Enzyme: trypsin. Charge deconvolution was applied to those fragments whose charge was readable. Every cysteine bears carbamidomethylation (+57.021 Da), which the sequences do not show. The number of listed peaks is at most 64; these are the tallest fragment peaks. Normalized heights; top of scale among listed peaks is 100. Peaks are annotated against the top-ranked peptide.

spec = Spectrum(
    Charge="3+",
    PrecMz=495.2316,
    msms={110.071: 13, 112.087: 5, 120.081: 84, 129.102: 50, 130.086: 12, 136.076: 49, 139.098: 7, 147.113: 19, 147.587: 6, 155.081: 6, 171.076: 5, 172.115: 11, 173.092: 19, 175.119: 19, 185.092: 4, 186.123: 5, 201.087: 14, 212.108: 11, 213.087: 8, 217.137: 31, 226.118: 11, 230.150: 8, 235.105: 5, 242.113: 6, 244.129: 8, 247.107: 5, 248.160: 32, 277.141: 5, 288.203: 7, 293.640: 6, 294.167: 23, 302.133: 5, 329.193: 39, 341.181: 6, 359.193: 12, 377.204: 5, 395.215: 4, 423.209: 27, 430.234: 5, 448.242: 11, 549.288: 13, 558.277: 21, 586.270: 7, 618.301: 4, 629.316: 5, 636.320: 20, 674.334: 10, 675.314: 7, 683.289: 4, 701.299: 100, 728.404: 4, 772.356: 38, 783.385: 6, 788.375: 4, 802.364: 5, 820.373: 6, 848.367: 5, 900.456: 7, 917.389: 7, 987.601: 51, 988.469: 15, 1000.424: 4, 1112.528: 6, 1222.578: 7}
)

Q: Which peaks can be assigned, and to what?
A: 110.071 -> H immonium, 112.087 -> R-NH3 immonium, 120.081 -> F immonium, 129.102 -> y1-H2O, 130.086 -> y1-NH3, 136.076 -> Y immonium, 147.113 -> y1, 147.587 -> b2++, 155.081 -> TA-H2O internal, 173.092 -> TA internal, 201.087 -> AE internal, 212.108 -> b3++, 230.150 -> y2-H2O, 248.160 -> y2, 277.141 -> b2-NH3, 293.640 -> b4++, 294.167 -> b2, 302.133 -> TAE internal, 359.193 -> y3-H2O, 377.204 -> y3, 395.215 -> a3, 423.209 -> b3, 448.242 -> y4, 549.288 -> y5, 558.277 -> a4, 586.270 -> b4, 636.320 -> y6, 683.289 -> b5-H2O, 701.299 -> b5, 783.385 -> y7, 820.373 -> a6, 848.367 -> b6, 917.389 -> b7-H2O

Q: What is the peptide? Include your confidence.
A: RHEYDFSTAETK 0.99

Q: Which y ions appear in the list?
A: y1, y2, y3, y4, y5, y6 and y7.

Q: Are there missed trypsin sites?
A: After R1; 1 in total.

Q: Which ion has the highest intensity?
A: The ion b5 gives the peak at m/z 701.299; it corresponds to the first 5 residues (RHEYD), charge 1+.